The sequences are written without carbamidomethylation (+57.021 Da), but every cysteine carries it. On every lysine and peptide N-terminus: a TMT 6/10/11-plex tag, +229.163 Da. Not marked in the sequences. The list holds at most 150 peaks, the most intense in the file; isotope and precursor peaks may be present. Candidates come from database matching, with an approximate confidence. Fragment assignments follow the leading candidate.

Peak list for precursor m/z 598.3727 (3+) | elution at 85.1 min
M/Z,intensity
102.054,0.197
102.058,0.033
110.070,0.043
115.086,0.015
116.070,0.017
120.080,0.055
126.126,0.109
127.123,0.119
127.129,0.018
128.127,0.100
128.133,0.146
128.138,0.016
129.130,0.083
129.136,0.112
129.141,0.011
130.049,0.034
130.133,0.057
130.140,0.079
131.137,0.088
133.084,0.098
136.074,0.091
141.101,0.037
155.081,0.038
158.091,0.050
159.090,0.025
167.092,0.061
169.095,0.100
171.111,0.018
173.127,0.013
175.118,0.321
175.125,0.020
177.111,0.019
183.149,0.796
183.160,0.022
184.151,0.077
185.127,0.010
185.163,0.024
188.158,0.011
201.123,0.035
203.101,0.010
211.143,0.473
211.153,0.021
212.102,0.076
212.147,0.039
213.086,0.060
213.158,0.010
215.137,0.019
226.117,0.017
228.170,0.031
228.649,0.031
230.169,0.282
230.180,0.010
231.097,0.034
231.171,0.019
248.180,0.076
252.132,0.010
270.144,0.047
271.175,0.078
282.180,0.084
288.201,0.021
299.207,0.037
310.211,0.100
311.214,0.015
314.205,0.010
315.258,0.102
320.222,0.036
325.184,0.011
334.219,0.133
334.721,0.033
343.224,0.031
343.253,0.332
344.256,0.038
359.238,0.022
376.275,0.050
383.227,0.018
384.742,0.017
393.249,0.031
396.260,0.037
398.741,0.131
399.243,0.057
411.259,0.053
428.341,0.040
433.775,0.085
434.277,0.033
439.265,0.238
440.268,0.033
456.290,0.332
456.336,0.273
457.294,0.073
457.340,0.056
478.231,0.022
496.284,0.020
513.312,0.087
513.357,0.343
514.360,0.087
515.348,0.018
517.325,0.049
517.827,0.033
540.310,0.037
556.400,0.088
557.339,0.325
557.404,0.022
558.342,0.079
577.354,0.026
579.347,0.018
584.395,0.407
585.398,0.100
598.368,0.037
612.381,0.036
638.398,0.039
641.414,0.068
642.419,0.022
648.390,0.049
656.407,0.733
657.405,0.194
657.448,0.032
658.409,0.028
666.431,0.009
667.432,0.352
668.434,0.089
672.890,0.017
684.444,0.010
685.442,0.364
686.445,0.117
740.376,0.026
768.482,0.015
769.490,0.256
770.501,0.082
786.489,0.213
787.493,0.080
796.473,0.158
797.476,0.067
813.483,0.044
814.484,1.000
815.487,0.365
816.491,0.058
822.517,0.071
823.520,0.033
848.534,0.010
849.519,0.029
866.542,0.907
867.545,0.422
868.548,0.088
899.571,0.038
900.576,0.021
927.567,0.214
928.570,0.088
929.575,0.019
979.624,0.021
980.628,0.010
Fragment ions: immonium E 102.054; reporter 126.126; reporter 127.123; reporter 127.129; reporter 128.127; reporter 128.133; reporter 128.138; reporter 129.130; reporter 129.136; reporter 129.141; reporter 130.133; reporter 130.140; reporter 131.137; internal-PA-CO 141.101; y1-NH3 158.091; internal-PA 169.095; internal-LG 171.111; internal-VT-CO 173.127; y1 175.118; internal-LP-CO 183.149; internal-LP-CO M+1 184.151; internal-AL 185.127; internal-IV-CO 185.163; internal-VT 201.123; internal-TE-CO 203.101; internal-LP 211.143; internal-LP M+1 212.147; internal-TE-H2O 213.086; internal-IV 213.158; y4^2+ 228.649; whole tag 230.169; internal-TE 231.097; whole tag M+1 231.171; internal-TPA-H2O 252.132; internal-TPA 270.144; y2-NH3 271.175; internal-PAL 282.180; y2 288.201; internal-PIV 310.211; internal-PIV M+1 311.214; internal-IVT 314.205; a1 315.258; b1 343.253; b1 M+1 344.256; y3 359.238; internal-TPAL 383.227; internal-PIVT 411.259; a2 428.341; y8^2+ 433.775; y8^2+ M+1 434.277; y4-NH3 439.265; y4-NH3 M+1 440.268; y4 456.290; b2 456.336; y4 M+1 457.294; b2 M+1 457.340; b3 513.357; b3 M+1 514.360; y5-NH3 540.310; a4 556.400; y5 557.339; a4 M+1 557.404; y5 M+1 558.342; internal-PIVTPA 579.347; b4 584.395; b4 M+1 585.398; parent^3+ 598.368; y6-H2O 638.398; y6 656.407; y6 M+1 657.405; a5 657.448; y6 M+2 658.409; b5-H2O 667.432; b5-H2O M+1 668.434; b5 685.442; b5 M+1 686.445; y7 769.490; a6 786.489; a6 M+1 787.493; b6-H2O 796.473; b6-H2O M+1 797.476; b6 814.484; b6 M+1 815.487; b6 M+2 816.491; y8-H2O 848.534; y8-NH3 849.519; y8 866.542; y8 M+1 867.545; y8 M+2 868.548; a7 899.571; a7 M+1 900.576; b7 927.567; b7 M+1 928.570; b7 M+2 929.575; y9 979.624; y9 M+1 980.628
Top candidate: LLGATELPIVTPALR - 99%
Monoisotopic mass: 1792.1025 Da | Precursor error: -3.5 ppm | Cleavages seen: 14 of 14 | Protein: Importin subunit alpha-1 (Kpna2, P52293) | Protein positions: 301-315 | Residues whose order the peaks leave open: none

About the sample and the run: The sample is from Mus musculus. Experimental condition: material: CD4+ T cell blasts; extract: streptavidin affinity purification; mixed: p110δ-AviTag vs control pull-down, unstimulated vs TCR-stimulated. The peptides result from digestion with trypsin. Mass spectrometer: Q Exactive Plus. Fragmentation method: HCD.